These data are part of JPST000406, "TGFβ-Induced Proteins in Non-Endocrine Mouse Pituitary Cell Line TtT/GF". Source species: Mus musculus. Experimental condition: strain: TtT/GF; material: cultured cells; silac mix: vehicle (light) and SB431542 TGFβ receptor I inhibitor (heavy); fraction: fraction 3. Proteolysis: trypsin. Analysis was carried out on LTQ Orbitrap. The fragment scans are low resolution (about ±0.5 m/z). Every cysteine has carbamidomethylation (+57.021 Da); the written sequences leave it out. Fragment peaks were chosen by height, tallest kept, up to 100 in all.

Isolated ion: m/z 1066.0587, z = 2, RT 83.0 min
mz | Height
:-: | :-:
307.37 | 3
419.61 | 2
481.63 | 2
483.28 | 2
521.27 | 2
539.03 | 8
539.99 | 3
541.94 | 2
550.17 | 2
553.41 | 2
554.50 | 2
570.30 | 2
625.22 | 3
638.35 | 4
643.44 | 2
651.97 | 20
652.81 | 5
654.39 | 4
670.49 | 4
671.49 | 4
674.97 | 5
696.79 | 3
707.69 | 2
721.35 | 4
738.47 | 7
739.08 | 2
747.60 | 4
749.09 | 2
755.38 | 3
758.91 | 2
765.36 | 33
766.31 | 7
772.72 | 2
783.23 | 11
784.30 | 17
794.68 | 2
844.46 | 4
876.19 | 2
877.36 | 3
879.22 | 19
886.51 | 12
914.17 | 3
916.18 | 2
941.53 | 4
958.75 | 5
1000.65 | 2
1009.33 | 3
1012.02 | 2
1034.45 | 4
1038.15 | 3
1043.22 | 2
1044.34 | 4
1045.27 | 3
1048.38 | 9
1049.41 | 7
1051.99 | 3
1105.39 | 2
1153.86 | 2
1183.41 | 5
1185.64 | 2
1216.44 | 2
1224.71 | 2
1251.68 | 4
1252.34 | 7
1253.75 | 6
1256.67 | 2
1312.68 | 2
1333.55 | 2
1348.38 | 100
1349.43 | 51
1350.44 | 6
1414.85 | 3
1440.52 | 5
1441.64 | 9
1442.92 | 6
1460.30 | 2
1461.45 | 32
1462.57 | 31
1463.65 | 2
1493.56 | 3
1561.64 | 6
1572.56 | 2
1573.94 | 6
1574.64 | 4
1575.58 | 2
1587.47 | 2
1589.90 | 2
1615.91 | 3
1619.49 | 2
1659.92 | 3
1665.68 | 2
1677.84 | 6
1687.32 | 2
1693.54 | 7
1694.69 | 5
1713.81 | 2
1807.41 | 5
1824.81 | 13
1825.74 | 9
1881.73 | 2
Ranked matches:
  SGLGELILPENEPGSSIMPGK(+6) (prob. 99%)
Mods: a heavy SILAC label on K21
Molecular formula: C86[13C]6H153N23O32S
Calculated mass: 2130.0974 Da
Precursor mass error: +2.6 ppm
Intensity explained: 49%
Cleavages seen: 8 of 20
Organism: Mus musculus
Observed mass: 2130.103 Da
Stretches of unproven order: S1-L6, P9-E10, N11-E12, P13-S15, S16-I17, P19-K21
Peak labels:
539.03  b6-H2O
651.97  b7-H2O
652.81  b7-H2O M+1
765.36  b8-H2O
766.31  b8-H2O M+1
783.23  b8
879.22  y9
1009.33  b10
1252.34  b12
1348.38  y13
1461.45  y14
1462.57  y14 M+1
1493.56  b15
1574.64  y15
1575.58  y15 M+1
1693.54  b17
1694.69  b17 M+1
1824.81  b18
1825.74  b18 M+1